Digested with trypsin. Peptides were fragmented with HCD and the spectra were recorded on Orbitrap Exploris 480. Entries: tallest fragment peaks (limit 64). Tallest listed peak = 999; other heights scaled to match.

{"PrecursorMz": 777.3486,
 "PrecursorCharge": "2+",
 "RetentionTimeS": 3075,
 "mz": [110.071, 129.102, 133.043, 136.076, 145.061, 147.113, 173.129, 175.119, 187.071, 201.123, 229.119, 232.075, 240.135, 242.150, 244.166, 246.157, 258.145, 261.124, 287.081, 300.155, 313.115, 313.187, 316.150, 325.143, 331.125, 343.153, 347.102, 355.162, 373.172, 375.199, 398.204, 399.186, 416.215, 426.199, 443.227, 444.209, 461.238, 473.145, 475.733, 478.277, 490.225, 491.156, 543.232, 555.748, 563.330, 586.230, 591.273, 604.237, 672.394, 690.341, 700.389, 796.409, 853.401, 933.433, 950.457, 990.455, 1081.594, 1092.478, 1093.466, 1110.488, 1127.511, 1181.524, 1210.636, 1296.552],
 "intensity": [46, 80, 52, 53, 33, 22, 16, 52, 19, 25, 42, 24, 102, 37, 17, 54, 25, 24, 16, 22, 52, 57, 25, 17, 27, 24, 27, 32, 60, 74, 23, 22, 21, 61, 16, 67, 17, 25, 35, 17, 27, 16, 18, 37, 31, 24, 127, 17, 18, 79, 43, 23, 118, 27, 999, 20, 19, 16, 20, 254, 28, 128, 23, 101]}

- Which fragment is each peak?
  immonium C(cam) = 133.04 | immonium Y = 136.08 | b2 = 145.06 | internal-SL-CO = 173.13 | y1 = 175.12 | internal-DA = 187.07 | internal-SL = 201.12 | internal-LD = 229.12 | internal-AC(cam) = 232.08 | b3-H2O = 240.14 | y2 = 246.16 | b3 = 258.15 | internal-PY = 261.12 | internal-LDA = 300.16 | internal-SLD = 316.15 | internal-DAC(cam) = 347.10 | b4-H2O = 355.16 | b4 = 373.17 | y3 = 375.20 | a5 = 416.22 | b5-H2O = 426.20 | b5 = 444.21 | internal-PYVT = 461.24 | y8^2 = 475.73 | y4 = 490.23 | y9^2 = 555.75 | b6-H2O = 586.23 | y5 = 591.27 | b6 = 604.24 | y6 = 690.34 | y7 = 853.40 | y8-NH3 = 933.43 | y8 = 950.46 | y9-H2O = 1092.48 | y9-NH3 = 1093.47 | y9 = 1110.49 | y10 = 1181.52 | y11 = 1296.55

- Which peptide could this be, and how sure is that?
  GSLDAC(cam)PYVTDEAR
Match confidence: 0.99